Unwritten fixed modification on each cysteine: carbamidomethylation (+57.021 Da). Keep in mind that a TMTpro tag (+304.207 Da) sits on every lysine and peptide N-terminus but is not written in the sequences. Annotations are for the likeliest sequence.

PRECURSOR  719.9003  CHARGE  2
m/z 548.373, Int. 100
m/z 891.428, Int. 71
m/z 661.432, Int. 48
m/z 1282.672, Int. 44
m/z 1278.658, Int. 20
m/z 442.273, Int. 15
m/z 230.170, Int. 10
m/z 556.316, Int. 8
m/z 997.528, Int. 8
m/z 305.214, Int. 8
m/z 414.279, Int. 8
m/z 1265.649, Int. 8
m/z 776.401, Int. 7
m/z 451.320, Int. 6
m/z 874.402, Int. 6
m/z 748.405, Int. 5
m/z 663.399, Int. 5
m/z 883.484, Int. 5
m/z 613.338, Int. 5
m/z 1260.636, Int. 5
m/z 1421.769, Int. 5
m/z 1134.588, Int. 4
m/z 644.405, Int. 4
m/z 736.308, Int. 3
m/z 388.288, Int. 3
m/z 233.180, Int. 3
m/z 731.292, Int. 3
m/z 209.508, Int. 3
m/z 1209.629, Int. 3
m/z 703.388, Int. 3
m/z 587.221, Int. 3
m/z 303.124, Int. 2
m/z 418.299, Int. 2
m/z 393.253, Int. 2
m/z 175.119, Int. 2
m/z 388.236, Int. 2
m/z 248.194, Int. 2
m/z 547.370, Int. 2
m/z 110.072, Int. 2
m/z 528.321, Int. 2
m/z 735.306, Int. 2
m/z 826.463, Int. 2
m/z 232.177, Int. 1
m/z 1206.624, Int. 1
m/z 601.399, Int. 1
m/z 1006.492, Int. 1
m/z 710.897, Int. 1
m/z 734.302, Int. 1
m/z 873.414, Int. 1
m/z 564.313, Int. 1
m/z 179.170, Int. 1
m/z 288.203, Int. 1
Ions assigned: 451.320 = y1 | 548.373 = y2 | 663.399 = y3 | 826.463 = y4 | 883.484 = y5 | 997.528 = y6 | 442.273 = b1 | 556.316 = b2 | 613.338 = b3 | 776.401 = b4 | 891.428 = b5 | 873.414 = b5-H2O | 874.402 = b5-NH3 | 414.279 = a1 | 528.321 = a2 | 748.405 = a4 | 710.897 = prec-H2O++ | 110.072 = immonium H | 305.214 = cleaved tag
Top candidate: HNGYDPK
Chance of being right: 0.99
Modified residues: only the fixed ones | Calculated mass: 1437.7862 Da | Mass error: -0.1 ppm | Organism: Python bivittatus | Precursor neutral mass: 1437.786 Da | Residues whose order the peaks leave open: none

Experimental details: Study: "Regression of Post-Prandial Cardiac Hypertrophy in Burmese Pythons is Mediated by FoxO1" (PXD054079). In terms of species, the sample is from Python bivittatus. Sample details: material: heart ventricle tissue; mixed: pooled feeding timepoints (TMT multiplex). The proteins underwent trypsin digestion. The spectra were recorded on Q Exactive HF-X. The software merged each recognised isotope cluster into one peak at charge 1.